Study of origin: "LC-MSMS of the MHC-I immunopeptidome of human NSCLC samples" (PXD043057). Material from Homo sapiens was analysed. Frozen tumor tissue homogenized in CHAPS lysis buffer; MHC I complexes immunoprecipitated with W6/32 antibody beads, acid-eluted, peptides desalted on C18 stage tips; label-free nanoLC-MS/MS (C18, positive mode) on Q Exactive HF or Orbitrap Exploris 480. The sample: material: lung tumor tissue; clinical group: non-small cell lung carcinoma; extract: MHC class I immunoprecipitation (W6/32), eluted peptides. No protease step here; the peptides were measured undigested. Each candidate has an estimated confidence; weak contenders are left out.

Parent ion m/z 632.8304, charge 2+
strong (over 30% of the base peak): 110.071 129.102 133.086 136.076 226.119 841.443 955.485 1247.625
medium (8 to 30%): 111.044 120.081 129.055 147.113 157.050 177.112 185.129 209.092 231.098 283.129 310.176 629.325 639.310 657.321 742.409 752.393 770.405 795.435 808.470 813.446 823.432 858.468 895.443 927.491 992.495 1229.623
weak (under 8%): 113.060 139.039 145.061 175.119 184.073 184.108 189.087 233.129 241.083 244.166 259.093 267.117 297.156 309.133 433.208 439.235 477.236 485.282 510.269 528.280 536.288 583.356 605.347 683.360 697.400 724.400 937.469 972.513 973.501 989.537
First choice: EELRELANKY - 99%
Modifications: none
Elemental formula: C55H89N15O19
Error: +0.3 ppm
Intensity explained: 35%
Backbone bonds with an ion: 6 of 9
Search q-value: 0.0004
Taxon: Homo sapiens
Residues the ladder does not order: L3-R4, K9-Y10
Matched peaks: 136.076 -> imm(Y), 231.098 -> a2, 241.083 -> b2-H2O, 259.093 -> b2, 310.176 -> y2, 510.269 -> b4-H2O, 528.280 -> b4, 629.325 -> a5, 639.310 -> b5-H2O, 657.321 -> b5, 742.409 -> a6, 752.393 -> b6-H2O, 770.405 -> b6, 813.446 -> a7, 823.432 -> b7-H2O, 841.443 -> b7, 927.491 -> a8, 937.469 -> b8-H2O, 955.485 -> b8, 989.537 -> y8-NH3